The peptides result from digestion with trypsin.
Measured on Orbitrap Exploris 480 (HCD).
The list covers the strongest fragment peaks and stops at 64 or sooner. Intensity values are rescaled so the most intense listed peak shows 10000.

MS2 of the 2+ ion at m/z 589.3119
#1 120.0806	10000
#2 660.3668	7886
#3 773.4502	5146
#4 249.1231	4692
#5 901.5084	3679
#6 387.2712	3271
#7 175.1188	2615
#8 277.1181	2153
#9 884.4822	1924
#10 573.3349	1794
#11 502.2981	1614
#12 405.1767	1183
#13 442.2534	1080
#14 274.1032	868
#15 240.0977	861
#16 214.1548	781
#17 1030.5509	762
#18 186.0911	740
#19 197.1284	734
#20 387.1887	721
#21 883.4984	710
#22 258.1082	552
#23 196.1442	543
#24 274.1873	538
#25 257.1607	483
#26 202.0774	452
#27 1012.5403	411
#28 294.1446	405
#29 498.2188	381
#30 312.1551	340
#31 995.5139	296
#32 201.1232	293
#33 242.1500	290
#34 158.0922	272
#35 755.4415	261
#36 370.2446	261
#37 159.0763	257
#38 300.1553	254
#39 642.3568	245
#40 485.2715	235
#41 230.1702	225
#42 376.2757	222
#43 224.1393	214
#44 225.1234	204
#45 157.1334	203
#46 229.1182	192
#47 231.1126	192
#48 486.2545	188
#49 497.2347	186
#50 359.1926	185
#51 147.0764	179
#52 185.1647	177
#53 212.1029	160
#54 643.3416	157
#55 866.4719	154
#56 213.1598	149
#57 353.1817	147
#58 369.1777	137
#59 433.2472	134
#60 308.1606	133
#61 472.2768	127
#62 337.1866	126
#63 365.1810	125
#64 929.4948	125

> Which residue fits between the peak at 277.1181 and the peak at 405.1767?
The residue matching the gap of 128.0586 is glutamine (Q), residue mass 128.0586.

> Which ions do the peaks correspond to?
120.0806 -> Imm-F | 158.0922 -> y1-NH3 | 159.0763 -> internal-SA | 175.1188 -> y1 | 185.1647 -> internal-LV-CO | 201.1232 -> internal-LS | 213.1598 -> internal-LV | 214.1548 -> internal-QL-CO | 229.1182 -> internal-DL | 240.0977 -> internal-EQ-H2O | 242.1500 -> internal-QL | 249.1231 -> a2 | 257.1607 -> y2-NH3 | 258.1082 -> internal-EQ | 274.1032 -> internal-SAD | 274.1873 -> y2 | 277.1181 -> b2 | 300.1553 -> internal-ADL | 370.2446 -> y3-NH3 | 387.1887 -> internal-LSAD | 387.2712 -> y3 | 405.1767 -> b3 | 442.2534 -> y8-H2O++ | 485.2715 -> y4-NH3 | 502.2981 -> y4 | 573.3349 -> y5 | 642.3568 -> y6-H2O | 643.3416 -> y6-NH3 | 660.3668 -> y6 | 755.4415 -> y7-H2O | 773.4502 -> y7 | 883.4984 -> y8-H2O | 884.4822 -> y8-NH3 | 901.5084 -> y8 | 1012.5403 -> y9-H2O | 1030.5509 -> y9

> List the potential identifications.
{"FEQLSADLVR": "99%"}